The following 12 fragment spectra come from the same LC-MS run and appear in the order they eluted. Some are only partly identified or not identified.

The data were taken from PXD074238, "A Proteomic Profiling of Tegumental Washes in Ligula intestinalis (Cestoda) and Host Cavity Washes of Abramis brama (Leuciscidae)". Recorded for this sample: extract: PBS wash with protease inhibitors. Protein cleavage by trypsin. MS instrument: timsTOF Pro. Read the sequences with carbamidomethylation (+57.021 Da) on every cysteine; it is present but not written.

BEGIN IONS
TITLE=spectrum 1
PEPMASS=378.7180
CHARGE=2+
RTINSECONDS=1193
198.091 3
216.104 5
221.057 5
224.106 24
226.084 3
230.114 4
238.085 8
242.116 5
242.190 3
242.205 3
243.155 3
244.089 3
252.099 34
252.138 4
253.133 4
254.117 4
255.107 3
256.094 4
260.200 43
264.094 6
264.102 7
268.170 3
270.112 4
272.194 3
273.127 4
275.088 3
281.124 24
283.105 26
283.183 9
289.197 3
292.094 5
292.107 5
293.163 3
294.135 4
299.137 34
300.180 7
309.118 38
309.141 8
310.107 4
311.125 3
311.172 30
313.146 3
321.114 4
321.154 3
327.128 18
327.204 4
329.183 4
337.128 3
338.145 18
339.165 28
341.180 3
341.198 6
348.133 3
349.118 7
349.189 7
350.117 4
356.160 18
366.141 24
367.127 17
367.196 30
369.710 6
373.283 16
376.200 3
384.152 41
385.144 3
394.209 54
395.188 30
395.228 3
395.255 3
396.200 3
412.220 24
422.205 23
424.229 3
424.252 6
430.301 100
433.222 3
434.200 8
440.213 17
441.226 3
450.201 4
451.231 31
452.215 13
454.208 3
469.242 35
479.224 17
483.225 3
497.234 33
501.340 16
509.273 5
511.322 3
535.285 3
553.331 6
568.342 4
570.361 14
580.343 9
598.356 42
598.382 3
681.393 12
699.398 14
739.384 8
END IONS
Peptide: GES(-h2o)AGLIK
Estimated probability: 85%
Chemical formula: C33H57N9O11 | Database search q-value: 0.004 | Order taken from the database: I7-K8
Explained peaks:
260.200	y2+
373.283	y3+
430.301	y4+
501.340	y5+
570.361	y6+
699.398	y7+
256.094	b3+
327.128	b4+
384.152	b5+
497.234	b6+
553.331	y6-NH3+
681.393	y7-H2O+
341.198	y7-H2O++
238.085	b3-H2O+
309.118	b4-H2O+
366.141	b5-H2O+
479.224	b6-H2O+
299.137	a4+
356.160	a5+
469.242	a6+
369.710	parent-H2O++
311.172	internal-S(-h2o)AGL

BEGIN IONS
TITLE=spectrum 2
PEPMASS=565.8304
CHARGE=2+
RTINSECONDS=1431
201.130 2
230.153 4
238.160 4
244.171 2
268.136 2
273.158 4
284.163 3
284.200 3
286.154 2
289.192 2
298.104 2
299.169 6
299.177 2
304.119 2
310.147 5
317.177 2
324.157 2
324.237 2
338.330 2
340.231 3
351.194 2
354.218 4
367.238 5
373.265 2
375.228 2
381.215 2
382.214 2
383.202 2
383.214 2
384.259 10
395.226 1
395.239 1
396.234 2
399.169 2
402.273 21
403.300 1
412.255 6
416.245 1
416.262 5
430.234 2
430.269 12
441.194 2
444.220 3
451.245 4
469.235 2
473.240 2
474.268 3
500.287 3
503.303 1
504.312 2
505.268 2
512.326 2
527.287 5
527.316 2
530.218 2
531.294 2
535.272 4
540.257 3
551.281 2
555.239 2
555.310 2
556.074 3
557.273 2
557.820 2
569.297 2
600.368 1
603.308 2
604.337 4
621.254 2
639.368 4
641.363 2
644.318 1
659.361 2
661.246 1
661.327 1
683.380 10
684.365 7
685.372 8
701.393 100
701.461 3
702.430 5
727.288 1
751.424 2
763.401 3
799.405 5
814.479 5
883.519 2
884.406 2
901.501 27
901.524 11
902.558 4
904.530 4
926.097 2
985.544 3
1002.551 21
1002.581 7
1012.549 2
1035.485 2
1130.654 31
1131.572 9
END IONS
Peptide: unassigned

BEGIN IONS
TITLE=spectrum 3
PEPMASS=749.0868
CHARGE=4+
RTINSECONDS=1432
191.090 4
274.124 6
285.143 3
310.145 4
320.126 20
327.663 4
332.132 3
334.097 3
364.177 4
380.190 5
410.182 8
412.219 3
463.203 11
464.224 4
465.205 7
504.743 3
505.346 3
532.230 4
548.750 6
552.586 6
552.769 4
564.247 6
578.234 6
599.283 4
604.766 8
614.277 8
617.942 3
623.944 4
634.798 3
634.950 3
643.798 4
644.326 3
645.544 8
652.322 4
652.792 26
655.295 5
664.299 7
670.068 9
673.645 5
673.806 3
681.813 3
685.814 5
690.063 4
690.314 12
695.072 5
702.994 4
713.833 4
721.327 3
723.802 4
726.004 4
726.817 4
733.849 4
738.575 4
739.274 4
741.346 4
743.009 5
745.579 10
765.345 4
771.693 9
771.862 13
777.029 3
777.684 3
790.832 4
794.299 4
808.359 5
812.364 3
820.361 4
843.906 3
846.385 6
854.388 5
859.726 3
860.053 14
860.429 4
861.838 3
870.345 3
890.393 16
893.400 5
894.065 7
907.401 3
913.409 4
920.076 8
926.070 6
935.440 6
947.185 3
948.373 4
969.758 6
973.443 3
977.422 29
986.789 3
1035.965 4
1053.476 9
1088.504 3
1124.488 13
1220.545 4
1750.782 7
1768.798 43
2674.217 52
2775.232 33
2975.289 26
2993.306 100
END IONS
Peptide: SMTPHQHASFTPETHPDKGLESN(deam)QCR
Estimated probability: 95%
Other contenders: SMTPHQHASFTPETHPDKGLESNQ(deam)CR (prob. 5%)
Localization is not certain.
Chemical formula: C124H189N39O44S2 | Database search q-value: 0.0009 | Order taken from the database: S1-M2, Q6-H7, P12-E13, P16-G19, Q24-R26
Explained peaks, taking the likeliest candidate:
463.203	y3+
578.234	y4+
794.299	y6+
907.401	y7+
652.792	y11++
721.327	y12++
771.862	y13++
1768.798	y15+
935.440	y16++
623.944	y16+++
1220.545	y21++
859.726	y22+++
2674.217	y23+
2775.232	y24+
320.126	b3+
410.182	b7++
890.393	b8+
977.422	b9+
1124.488	b10+
777.029	b21+++
643.798	y11-H2O++
1750.782	y15-H2O+
664.299	b6-H2O+
604.766	b11-NH3++
2993.306	parent+
464.224	internal-TPHQ
465.205	internal-PETH

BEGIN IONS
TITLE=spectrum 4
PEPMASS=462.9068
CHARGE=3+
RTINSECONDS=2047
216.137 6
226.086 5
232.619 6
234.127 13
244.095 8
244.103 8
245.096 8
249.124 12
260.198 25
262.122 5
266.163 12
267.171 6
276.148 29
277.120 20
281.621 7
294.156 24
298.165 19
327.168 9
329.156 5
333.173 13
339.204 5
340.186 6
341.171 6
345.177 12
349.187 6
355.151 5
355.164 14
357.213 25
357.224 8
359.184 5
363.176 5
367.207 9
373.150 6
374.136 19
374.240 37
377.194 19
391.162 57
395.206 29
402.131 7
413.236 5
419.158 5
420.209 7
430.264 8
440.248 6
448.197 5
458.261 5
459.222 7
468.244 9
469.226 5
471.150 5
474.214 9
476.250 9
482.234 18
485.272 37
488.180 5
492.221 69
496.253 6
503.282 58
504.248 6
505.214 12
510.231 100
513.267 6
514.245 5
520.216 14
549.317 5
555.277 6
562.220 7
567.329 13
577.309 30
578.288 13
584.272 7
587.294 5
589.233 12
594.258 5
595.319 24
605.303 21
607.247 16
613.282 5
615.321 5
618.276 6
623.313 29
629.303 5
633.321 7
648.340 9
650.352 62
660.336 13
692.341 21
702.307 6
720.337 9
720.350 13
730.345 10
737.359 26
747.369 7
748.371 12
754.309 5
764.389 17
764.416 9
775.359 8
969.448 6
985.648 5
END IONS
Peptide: (fo)-HKTDLNFENLK
Estimated probability: 55%
Other contenders: HK(fo)TDLNFENLK (prob. 30%)
Localization is not certain.
Explained peaks, taking the likeliest candidate:
260.198	y2+
374.240	y3+
503.282	y4+
650.352	y5+
764.389	y6+
294.156	b2+
395.206	b3+
510.231	b4+
623.313	b5+
737.359	b6+
357.213	y3-NH3+
485.272	y4-H2O+
633.321	y5-NH3+
747.369	y6-NH3+
276.148	b2-H2O+
377.194	b3-H2O+
492.221	b4-H2O+
605.303	b5-H2O+
720.337	b6-NH3+
266.163	a2+
367.207	a3+
482.234	a4+
595.319	a5+
249.124	internal-FE-CO
277.120	internal-FE
327.168	internal-KTD-H2O
345.177	internal-KTD
373.150	internal-NFE-H2O
391.162	internal-NFE
458.261	internal-KTDL
504.248	internal-LNFE

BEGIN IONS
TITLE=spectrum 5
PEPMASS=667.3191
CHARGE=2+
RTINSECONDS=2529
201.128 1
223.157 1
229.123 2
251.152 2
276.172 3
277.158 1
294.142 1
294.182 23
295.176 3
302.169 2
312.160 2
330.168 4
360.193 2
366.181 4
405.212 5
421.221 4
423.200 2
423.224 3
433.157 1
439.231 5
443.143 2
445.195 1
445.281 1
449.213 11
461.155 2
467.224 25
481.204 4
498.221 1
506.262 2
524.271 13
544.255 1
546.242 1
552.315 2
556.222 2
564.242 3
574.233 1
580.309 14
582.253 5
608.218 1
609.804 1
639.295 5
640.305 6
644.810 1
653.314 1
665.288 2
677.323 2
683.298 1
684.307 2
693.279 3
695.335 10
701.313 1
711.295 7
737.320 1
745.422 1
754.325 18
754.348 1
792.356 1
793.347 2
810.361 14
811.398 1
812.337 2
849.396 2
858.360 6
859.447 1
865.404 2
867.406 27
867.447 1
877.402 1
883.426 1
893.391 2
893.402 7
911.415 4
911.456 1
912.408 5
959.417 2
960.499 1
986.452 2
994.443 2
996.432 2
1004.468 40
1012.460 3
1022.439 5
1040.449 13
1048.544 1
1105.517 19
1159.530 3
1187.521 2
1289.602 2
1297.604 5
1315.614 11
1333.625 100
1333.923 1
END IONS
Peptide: (fo)-SLTHLDDTEFK
Estimated probability: 85%
Chemical formula: C58H88N14O22 | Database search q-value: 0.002 | Order taken from the database: none
Explained peaks:
294.182	y2+
423.224	y3+
524.271	y4+
639.295	y5+
754.325	y6+
867.406	y7+
1004.468	y8+
1105.517	y9+
609.804	y10++
330.168	b3+
467.224	b4+
580.309	b5+
695.335	b6+
810.361	b7+
911.415	b8+
1040.449	b9+
1187.521	b10+
276.172	y2-H2O+
277.158	y2-NH3+
405.212	y3-H2O+
506.262	y4-H2O+
849.396	y7-H2O+
986.452	y8-H2O+
544.255	y9-H2O++
449.213	b4-H2O+
677.323	b6-H2O+
792.356	b7-H2O+
893.402	b8-H2O+
1022.439	b9-H2O+
302.169	a3+
439.231	a4+
552.315	a5+
1012.460	a9+
1159.530	a10+
1333.625	parent+
223.157	internal-HL-CO
251.152	internal-HL
445.195	internal-LDDT
481.204	internal-HLDD

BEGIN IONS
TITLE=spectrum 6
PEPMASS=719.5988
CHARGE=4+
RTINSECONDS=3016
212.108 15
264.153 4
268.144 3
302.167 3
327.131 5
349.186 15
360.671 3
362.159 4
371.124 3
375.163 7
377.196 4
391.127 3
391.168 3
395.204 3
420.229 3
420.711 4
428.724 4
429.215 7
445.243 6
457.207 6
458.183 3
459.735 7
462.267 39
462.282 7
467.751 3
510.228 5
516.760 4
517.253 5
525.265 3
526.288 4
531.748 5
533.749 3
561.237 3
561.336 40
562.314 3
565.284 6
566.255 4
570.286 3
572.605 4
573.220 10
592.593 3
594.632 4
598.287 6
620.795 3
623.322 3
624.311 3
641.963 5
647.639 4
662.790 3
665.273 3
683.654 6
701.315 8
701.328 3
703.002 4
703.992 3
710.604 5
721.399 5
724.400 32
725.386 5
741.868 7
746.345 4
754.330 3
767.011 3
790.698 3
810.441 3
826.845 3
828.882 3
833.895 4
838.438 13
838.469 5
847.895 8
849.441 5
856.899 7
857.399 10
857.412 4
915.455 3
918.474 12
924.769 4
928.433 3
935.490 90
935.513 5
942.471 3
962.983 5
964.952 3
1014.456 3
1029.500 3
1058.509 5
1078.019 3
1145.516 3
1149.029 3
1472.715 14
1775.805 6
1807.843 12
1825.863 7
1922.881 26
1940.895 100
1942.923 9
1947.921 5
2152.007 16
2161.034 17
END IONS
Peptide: (fo)-HKTDLNFENLKGGDDLDPNYVLSSR
Estimated probability: 85%
Chemical formula: C124H191N35O44 | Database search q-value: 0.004 | Order taken from the database: H1-T3, N6-L10, K11-G13, S23-R25
Explained peaks:
349.186	y3+
462.267	y4+
561.336	y5+
724.400	y6+
838.438	y7+
935.490	y8+
395.204	b3+
510.228	b4+
623.322	b5+
620.795	b10++
741.868	b13++
856.899	b15++
1825.863	b16+
1940.895	b17+
647.639	b17+++
2152.007	b19+
445.243	y4-NH3+
918.474	y8-NH3+
459.735	y8-NH3++
516.760	y9-H2O++
517.253	y9-NH3++
377.196	b3-H2O+
360.671	b6-NH3++
847.895	b15-H2O++
1807.843	b16-H2O+
1922.881	b17-H2O+
1149.029	b20-H2O++
327.131	internal-DPN
375.163	internal-PNY
857.399	b15++ iso1

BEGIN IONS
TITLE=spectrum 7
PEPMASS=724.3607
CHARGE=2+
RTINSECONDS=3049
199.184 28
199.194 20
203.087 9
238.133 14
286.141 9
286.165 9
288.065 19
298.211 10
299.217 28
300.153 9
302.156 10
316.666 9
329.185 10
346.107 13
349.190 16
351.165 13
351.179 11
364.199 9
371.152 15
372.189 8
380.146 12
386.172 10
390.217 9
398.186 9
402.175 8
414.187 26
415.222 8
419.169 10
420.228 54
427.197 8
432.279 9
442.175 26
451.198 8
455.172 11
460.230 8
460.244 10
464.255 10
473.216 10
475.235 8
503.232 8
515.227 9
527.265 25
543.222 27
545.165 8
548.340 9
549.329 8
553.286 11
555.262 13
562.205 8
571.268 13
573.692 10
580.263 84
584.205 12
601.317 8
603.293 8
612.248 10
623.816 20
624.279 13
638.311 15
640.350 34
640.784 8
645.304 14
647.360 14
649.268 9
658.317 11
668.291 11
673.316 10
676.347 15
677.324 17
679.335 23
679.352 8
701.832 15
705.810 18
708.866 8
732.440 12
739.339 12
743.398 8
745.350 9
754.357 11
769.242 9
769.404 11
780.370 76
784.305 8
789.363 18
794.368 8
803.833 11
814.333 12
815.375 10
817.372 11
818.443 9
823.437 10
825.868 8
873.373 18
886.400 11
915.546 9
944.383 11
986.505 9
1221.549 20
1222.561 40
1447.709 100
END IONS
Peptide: LLAD(-h2o)CITVCAAMK
Estimated probability: 90%
Chemical formula: C61H106N16O18S3 | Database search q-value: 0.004 | Order taken from the database: D4-C5, A11-K13
Explained peaks:
349.190	y3+
420.228	y4+
580.263	y5+
679.335	y6+
780.370	y7+
1221.549	y11+
298.211	b3+
555.262	b5+
769.404	b7+
199.184	a2+
527.265	a5+
1447.709	parent+
442.175	internal-LAD(-h2o)C

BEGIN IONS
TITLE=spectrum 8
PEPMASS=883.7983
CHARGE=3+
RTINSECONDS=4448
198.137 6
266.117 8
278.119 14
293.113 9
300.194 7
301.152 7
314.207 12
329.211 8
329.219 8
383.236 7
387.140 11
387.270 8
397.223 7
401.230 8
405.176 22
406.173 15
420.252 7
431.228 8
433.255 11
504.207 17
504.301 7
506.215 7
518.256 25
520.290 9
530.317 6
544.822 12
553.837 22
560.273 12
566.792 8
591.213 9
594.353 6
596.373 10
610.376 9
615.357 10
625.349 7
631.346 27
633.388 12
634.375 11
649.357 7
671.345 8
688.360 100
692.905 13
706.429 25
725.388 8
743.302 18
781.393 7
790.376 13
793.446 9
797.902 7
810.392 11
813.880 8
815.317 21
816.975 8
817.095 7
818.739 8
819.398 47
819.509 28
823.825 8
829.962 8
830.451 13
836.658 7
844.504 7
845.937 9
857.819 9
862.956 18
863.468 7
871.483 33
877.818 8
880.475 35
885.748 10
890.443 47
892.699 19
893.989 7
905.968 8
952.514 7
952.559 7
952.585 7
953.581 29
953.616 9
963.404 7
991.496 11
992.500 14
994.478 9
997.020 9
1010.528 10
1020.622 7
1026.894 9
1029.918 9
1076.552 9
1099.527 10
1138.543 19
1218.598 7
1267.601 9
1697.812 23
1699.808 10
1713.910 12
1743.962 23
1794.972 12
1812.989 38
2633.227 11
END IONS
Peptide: TALSRPVNLPGIYEFTAMGLLDDR
Estimated probability: 90%
Chemical formula: C118H189N31O36S | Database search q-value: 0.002 | Order taken from the database: T1-N8, P10-Y13, D22-R24
Explained peaks:
405.176	y3+
518.256	y4+
631.346	y5+
688.360	y6+
819.398	y7+
890.443	y8+
991.496	y9+
1138.543	y10+
1267.601	y11+
1697.812	y15+
905.968	y16++
952.559	b9+
829.962	b15++
880.475	b16++
671.345	y6-NH3+
544.822	b11-H2O++
871.483	b16-H2O++
1812.989	b17-H2O+
431.228	internal-PGIY
560.273	internal-PGIYE

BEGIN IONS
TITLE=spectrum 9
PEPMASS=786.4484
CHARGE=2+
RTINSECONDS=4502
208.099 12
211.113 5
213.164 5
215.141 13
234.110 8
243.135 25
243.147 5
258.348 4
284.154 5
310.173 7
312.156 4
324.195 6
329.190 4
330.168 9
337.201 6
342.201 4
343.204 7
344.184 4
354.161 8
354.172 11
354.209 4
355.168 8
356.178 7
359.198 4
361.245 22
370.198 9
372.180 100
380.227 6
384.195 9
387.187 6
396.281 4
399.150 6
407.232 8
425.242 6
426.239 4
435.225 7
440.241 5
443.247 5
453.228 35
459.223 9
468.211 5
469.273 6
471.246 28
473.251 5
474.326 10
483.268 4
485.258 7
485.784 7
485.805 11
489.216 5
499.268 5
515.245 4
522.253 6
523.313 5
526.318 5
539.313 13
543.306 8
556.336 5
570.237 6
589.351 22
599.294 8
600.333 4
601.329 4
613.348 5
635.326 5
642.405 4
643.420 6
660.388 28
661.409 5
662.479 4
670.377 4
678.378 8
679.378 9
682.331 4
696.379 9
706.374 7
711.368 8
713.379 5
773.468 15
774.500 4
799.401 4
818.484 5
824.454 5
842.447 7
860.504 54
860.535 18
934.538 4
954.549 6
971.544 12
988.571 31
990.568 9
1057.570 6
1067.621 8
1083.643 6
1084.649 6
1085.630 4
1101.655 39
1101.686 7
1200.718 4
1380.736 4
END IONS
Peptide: unassigned

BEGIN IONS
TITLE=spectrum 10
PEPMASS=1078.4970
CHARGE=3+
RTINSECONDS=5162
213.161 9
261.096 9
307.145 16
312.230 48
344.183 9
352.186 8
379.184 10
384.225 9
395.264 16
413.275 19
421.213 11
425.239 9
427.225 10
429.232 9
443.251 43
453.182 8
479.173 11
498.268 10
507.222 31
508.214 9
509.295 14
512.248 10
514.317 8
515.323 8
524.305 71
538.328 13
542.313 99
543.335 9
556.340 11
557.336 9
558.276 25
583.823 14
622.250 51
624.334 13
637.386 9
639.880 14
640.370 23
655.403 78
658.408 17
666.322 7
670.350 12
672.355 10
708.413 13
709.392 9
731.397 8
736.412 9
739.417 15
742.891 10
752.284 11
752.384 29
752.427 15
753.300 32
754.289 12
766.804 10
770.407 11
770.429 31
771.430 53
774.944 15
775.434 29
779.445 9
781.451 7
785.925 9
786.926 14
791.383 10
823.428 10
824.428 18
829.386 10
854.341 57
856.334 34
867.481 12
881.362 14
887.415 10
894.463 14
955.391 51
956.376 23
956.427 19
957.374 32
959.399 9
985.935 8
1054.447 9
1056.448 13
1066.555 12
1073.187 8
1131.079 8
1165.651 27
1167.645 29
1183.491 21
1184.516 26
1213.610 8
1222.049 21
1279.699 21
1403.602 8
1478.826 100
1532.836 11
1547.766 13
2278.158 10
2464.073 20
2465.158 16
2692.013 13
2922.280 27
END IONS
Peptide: VIVTEIDPINALQAAMEGYEVTTMDEACK, carrying a sodium ion in place of a proton (+21.982 Da) at an undetermined site
Estimated probability: 90%
Explained peaks:
307.145	y2+
507.222	y4+
622.250	y5+
753.300	y6+
854.341	y7+
955.391	y8+
1054.447	y9+
1183.491	y10+
1403.602	y12+
2464.073	y22+
2922.280	y26+
213.161	b2+
312.230	b3+
413.275	b4+
542.313	b5+
655.403	b6+
770.429	b7+
867.481	b8+
1165.651	b11+
395.264	b4-H2O+
524.305	b5-H2O+
637.386	b6-H2O+
752.427	b7-H2O+
344.183	internal-TEI
384.225	internal-ALQA
443.251	internal-IVTE

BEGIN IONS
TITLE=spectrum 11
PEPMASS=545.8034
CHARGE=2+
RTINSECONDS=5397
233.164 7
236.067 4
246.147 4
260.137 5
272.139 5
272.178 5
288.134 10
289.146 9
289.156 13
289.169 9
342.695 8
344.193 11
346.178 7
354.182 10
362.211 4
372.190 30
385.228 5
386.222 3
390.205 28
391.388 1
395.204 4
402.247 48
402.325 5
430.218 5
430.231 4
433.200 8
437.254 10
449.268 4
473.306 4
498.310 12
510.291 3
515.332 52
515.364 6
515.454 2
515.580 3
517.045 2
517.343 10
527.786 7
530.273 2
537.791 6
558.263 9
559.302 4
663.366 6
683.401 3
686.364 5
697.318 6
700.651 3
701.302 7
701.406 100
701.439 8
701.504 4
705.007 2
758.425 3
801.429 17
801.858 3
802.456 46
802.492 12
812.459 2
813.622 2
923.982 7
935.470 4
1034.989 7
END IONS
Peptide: (fo)-FLTWLLNR
Estimated probability: 75%
Other contenders: (fo)-FLTWILNR (prob. 15%)
The sequence fits with Ile and with Leu.
Explained peaks, taking the likeliest candidate:
402.247	y3+
515.332	y4+
701.406	y5+
289.156	b2+
390.205	b3+
802.456	b6+
272.139	y2-NH3+
498.310	y4-NH3+
342.695	y5-NH3++
449.268	y7-H2O++
372.190	b3-H2O+
362.211	a3+
288.134	internal-TW

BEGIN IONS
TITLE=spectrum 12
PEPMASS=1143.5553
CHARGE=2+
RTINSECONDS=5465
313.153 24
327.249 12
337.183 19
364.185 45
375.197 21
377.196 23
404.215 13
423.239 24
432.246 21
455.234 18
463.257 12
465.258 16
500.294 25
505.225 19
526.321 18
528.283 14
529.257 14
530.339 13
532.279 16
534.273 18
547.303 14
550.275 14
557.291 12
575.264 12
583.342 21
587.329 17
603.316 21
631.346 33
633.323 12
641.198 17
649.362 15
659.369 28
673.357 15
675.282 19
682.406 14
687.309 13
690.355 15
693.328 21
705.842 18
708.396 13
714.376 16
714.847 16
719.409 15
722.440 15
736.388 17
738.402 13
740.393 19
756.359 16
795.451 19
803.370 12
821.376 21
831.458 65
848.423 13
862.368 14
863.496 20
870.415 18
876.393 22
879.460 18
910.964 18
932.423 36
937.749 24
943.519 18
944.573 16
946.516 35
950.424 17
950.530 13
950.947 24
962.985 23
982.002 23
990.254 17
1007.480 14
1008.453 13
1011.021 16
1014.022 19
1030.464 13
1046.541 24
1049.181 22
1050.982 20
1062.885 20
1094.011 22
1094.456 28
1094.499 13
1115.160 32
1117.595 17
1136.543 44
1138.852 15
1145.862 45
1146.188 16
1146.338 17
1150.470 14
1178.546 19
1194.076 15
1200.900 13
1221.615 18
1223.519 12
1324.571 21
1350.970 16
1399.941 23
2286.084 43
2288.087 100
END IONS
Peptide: SIYVSVSLLTESGSEMVEAER
Estimated probability: 99%
Chemical formula: C97H160N24O37S | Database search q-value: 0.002 | Order taken from the database: S1-Y3, S5-V6, S12-G13, S14-M16, V17-E18, A19-R21
Explained peaks:
375.197	y3+
603.316	y5+
950.424	y8+
1094.499	y10+
1223.519	y11+
1324.571	y12+
364.185	b3+
463.257	b4+
649.362	b6+
736.388	b7+
932.423	y8-H2O+
532.279	b5-H2O+
631.346	b6-H2O+
831.458	b8-H2O+
708.396	a7+